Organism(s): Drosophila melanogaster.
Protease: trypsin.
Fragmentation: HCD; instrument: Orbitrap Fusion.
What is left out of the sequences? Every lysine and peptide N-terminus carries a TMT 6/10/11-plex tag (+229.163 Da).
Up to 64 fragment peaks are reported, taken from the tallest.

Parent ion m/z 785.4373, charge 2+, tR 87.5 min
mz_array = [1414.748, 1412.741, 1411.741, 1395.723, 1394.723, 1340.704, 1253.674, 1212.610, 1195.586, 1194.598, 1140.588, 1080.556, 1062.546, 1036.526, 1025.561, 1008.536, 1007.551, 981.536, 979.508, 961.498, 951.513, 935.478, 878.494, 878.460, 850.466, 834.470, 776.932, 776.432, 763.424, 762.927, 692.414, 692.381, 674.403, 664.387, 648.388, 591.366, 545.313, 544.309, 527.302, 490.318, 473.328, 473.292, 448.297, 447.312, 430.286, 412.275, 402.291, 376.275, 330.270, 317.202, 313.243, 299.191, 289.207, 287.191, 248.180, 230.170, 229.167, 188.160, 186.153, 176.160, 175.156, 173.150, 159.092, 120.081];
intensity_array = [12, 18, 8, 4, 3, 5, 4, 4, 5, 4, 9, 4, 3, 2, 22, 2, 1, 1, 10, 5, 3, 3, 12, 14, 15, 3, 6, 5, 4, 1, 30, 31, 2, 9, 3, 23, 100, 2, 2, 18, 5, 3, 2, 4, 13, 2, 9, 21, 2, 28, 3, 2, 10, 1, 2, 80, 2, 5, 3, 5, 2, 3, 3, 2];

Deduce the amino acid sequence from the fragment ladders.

The 2+ precursor at m/z 785.4373 corresponds to a neutral mass of 1568.860 Da.

Start at 19.018 (water plus a proton) and follow the y series from the C-terminus:
y1 376.275: +357.257 = K(+229.16)
y2 490.318: +114.043 = N
y3 591.366: +101.048 = T
y4 692.414: +101.048 = T
y5 878.494: +186.080 = W
y6 1025.561: +147.067 = F
y7 1140.588: +115.027 = D
y8 1253.674: +113.086 = L/I
From the final y ion to the full peptide (MH+): 316.19 = S with the terminal +229.16

Start at 1.007 (a proton) and follow the b series from the N-terminus:
b1 317.202: +316.195 = S with the terminal +229.16
b2 430.286: +113.084 = L/I
b3 545.313: +115.027 = D
b4 692.381: +147.068 = F
b5 878.460: +186.079 = W
b6 979.508: +101.048 = T
b7 1080.556: +101.048 = T
b8 1194.598: +114.042 = N
Remaining mass between the last b ion and MH+ - H2O: 357.26 = K(+229.16)

The spectrum is assigned to SLDFWTTNK, calculated mass 1568.860 Da. The masses do not tell L from I, so that choice is not read from the ladders.

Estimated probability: 99%
What each peak is: 376.275 (y(1)), 490.318 (y(2)), 591.366 (y(3)), 692.414 (y(4)), 878.494 (y(5)), 1025.561 (y(6)), 1140.588 (y(7)), 1253.674 (y(8)), 317.202 (b(1)), 430.286 (b(2)), 545.313 (b(3)), 692.381 (b(4)), 878.460 (b(5)), 979.508 (b(6)), 1080.556 (b(7)), 1194.598 (b(8)), 473.292 (y(2)-17), 674.403 (y(4)-18), 1007.551 (y(6)-18), 1008.536 (y(6)-17), 412.275 (b(2)-18), 527.302 (b(3)-18), 961.498 (b(6)-18), 1062.546 (b(7)-18), 289.207 (a(1)), 402.291 (a(2)), 664.387 (a(4)), 850.466 (a(5)), 951.513 (a(6)), 776.432 (parent-18^2), 120.081 (imm(F)), 159.092 (imm(W)), 230.170 (tag ion), 776.932 (parent-18^2 iso1)